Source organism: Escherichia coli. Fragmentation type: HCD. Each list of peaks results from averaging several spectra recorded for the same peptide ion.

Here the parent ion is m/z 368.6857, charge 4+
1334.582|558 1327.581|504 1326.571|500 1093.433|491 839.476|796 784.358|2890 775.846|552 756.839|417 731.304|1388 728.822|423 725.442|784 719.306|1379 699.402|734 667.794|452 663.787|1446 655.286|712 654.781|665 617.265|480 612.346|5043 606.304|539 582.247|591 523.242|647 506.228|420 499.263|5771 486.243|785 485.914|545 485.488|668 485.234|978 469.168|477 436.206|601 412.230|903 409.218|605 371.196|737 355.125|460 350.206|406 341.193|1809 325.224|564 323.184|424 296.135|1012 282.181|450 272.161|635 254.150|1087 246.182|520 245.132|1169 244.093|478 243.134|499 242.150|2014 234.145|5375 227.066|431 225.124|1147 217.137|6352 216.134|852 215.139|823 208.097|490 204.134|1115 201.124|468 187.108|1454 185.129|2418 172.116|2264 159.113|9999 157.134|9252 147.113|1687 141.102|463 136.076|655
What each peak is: 147.113 = y_1, 204.134 = y_2, 341.193 = y_3, 412.230 = y_4, 499.263 = y_5, 612.346 = y_6, 839.476 = y_8, 323.184 = y_9+++, 606.304 = y_11++, 187.108 = y_2-NH3, 254.150 = internal-ISA-H2O, 272.161 = internal-ISA, 296.135 = internal-SAH, 409.218 = internal-ISAH
Call: M[Oxidation]LEDQNLISAHGK
Certainty: 0.99
PTMs: oxidation on M1
Explained intensity: 25%
Cleavages seen: 9 of 12
Protein: DNA-binding transcriptional dual regulator CRP (crp, P0ACJ8)
Protein positions: 190-202
Organism: Escherichia coli
Stretches of unproven order: M1-L2, E3-D4, N6-L7